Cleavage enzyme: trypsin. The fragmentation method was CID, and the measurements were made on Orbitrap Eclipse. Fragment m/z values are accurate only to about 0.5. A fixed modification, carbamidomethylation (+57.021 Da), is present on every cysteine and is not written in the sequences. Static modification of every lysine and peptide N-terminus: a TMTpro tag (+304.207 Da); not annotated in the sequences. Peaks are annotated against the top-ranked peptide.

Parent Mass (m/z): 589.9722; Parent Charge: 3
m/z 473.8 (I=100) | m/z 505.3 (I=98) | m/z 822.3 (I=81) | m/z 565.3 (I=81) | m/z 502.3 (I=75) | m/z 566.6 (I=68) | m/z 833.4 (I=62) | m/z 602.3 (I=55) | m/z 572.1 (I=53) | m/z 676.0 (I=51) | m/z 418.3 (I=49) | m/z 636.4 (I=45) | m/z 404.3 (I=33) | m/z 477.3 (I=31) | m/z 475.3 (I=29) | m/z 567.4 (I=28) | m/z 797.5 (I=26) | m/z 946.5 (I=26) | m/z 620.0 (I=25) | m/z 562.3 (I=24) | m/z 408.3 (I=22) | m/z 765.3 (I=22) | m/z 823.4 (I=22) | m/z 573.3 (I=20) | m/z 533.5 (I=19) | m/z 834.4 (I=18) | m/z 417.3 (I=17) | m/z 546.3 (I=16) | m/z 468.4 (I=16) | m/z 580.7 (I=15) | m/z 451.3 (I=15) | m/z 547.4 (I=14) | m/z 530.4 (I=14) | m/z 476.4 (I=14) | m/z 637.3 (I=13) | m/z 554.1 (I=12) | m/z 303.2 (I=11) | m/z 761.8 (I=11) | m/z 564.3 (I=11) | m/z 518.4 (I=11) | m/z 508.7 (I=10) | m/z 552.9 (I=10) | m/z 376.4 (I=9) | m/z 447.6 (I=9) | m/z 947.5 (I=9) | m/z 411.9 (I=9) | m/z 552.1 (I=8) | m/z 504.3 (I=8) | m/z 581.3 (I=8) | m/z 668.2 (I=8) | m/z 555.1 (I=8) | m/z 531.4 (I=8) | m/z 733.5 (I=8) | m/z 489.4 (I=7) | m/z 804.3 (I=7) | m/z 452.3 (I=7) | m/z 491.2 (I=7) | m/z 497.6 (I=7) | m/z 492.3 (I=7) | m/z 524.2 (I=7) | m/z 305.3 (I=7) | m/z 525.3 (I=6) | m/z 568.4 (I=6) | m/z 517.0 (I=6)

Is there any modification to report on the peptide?
No, nothing to report.

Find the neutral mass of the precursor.
Neutral mass = 3 × (m/z − 1.00728) = 1766.895 Da.

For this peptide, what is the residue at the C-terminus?
R, that is, arginine.

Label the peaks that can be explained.
303.2: y3, 411.9: y8^2, 418.3: y4, 452.3: b1, 468.4: y9^2, 502.3: b6^2, 565.3: y5, 566.6: b7^2, 581.3: b2-H2O, 602.3: b8^2, 636.4: y6, 637.3: y6 M+1, 676.0: b9^2, 733.5: b10^2, 765.3: y7, 797.5: b12^2, 804.3: y8-H2O, 822.3: y8, 823.4: y8 M+1, 833.4: b4, 834.4: b4 M+1, 946.5: b5, 947.5: b5 M+1

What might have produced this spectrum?
FFSFLGEAFDGAR (99%)

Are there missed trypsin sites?
Zero missed sites.

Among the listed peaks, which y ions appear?
y3, y4, y5, y6, y7, y8 and y9.

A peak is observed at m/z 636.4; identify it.
The peak at m/z 636.4 comes from y6, that is, the last 6 residues (AFDGAR), charge 1+.